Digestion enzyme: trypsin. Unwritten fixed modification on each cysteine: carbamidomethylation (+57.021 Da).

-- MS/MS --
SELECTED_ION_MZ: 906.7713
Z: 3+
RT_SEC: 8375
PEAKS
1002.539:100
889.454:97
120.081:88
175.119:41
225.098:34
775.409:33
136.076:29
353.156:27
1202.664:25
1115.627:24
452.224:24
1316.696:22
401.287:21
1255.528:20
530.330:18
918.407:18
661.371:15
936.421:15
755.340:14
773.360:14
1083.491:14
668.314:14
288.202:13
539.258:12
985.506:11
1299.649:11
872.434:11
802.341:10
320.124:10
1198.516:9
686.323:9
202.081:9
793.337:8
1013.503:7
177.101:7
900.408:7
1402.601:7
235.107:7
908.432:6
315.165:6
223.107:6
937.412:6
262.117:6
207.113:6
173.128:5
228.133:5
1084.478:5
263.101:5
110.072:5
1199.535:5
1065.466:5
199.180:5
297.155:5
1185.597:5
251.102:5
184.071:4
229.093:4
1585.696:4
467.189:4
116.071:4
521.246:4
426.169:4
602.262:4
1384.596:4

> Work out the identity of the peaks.
mz,ion
1002.539,y8
889.454,y7
120.081,immonium F
175.119,y1
225.098,b2
775.409,y6
136.076,immonium Y
353.156,b3
1202.664,y10
1115.627,y9
452.224,b4
1316.696,y11
401.287,y3
1255.528,b11
530.330,y4
918.407,b8-H2O
661.371,y5
936.421,b8
755.340,b7-H2O
773.360,b7
1083.491,b9
668.314,b6-H2O
288.202,y2
539.258,b5
985.506,y8-NH3
872.434,y7-NH3
802.341,b14^2
320.124,internal FN[Deamidated]G
1198.516,b10
686.323,b6
202.081,internal NS
793.337,b14-H2O^2
1402.601,b12
235.107,internal SF
315.165,internal QVS
223.107,internal SY-CO
262.117,internal FN
207.113,internal SF-CO
228.133,internal QV
263.101,internal FN[Deamidated]
110.072,immonium H
1065.466,b9-H2O
297.155,internal QVS-H2O
251.102,internal SY
184.071,internal NS-H2O
229.093,internal NN
467.189,internal FN[Deamidated]GF
521.246,b5-H2O
1384.596,b12-H2O

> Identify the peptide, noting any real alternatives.
SHQVSFSYFN[Deamidated]GFNSLLNNMELIR [firm, 98%]

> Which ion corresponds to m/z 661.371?
The peak at m/z 661.371 belongs to y5, i.e. the last 5 residues (MELIR), charge 1+.